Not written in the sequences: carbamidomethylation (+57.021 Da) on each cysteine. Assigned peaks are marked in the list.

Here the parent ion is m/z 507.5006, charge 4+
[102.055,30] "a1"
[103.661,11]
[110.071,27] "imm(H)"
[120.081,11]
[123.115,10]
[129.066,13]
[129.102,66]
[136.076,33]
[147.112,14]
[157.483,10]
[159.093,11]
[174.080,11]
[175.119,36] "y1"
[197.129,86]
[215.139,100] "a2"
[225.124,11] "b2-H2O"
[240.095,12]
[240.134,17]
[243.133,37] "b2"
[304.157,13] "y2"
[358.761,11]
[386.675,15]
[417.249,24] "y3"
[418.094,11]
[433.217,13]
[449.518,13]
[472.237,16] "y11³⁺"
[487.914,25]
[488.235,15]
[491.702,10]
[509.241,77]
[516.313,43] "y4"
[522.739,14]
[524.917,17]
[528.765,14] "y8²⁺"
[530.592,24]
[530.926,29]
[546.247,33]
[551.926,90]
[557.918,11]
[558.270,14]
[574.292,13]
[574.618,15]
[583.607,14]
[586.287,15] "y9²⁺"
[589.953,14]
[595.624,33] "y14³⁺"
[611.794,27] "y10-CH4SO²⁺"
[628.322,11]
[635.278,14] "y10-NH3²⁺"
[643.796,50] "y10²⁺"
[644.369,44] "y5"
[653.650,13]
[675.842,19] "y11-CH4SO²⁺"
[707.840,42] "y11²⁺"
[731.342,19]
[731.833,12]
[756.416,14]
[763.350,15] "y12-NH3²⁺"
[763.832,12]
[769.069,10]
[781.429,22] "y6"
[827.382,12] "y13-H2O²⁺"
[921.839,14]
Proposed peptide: ELLEQKDDM[+15.9949]QHQVLER
Posterior probability: 99%
Other possibilities: nothing close
Mods: oxidation on M9
Mass error: -2.8 ppm
Protein match: Dedicator of cytokinesis protein 2 (DOCK2, Q92608)
Location: 867-882
Species: Homo sapiens
Precursor neutral mass: 2025.973 Da

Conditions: The sample under study is from Homo sapiens. Protein cleavage by trypsin. How were the ions fragmented? By HCD.